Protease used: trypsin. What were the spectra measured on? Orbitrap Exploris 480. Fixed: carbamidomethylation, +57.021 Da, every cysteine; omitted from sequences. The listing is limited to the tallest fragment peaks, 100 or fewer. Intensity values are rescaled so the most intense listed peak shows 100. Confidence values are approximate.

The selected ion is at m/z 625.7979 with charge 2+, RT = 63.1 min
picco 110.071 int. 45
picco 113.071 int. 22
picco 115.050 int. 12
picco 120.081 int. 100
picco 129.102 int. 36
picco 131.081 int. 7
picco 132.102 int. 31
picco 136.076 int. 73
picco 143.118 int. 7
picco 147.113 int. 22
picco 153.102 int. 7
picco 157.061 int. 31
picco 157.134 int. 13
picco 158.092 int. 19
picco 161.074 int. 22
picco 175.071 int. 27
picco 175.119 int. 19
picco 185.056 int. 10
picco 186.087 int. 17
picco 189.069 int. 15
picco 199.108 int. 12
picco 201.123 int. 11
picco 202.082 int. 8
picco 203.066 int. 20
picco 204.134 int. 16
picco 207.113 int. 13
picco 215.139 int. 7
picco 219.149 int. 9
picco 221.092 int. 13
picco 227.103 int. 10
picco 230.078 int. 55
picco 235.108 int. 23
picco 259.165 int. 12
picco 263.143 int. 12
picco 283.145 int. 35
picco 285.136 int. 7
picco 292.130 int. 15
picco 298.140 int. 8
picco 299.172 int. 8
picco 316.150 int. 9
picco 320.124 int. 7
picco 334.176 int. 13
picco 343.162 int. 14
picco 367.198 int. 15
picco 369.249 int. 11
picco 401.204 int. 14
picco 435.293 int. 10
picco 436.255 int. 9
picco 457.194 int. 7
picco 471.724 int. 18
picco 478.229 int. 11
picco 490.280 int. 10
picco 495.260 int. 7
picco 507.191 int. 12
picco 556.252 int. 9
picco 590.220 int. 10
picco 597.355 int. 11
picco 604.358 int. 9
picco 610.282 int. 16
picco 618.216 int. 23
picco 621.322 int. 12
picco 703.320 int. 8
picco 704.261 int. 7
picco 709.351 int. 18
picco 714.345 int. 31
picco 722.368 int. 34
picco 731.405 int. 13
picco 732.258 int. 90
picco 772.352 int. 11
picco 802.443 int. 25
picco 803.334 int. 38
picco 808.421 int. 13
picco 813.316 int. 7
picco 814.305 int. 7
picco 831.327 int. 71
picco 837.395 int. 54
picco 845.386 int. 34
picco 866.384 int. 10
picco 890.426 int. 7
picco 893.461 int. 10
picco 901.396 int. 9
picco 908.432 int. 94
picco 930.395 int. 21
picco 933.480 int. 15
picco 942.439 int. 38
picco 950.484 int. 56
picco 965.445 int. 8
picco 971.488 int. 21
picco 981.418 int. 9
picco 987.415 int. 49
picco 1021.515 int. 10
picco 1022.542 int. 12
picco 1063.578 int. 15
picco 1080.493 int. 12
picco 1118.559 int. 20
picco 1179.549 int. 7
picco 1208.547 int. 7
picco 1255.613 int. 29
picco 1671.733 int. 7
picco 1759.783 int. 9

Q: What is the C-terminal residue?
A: That is arginine (R).

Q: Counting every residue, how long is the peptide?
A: Residue count: 11.

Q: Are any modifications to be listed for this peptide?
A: None to report.

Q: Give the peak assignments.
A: y1-NH3 = 158.092, y1 = 175.119, a2 = 202.082, b2 = 230.078, b3 = 343.162, y4 = 490.280, y5 = 621.322, y6 = 722.368, y7 = 837.395, y8-H2O = 890.426, y8 = 908.432, y9 = 1021.515

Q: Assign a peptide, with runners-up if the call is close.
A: DNIADTMALMR
Chance of being right: 0.99

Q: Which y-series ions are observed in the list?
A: y1, y4, y5, y6, y7, y8 and y9.

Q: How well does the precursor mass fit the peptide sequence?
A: Taking 625.7970 as the calculated m/z, the error equals +1.4 ppm.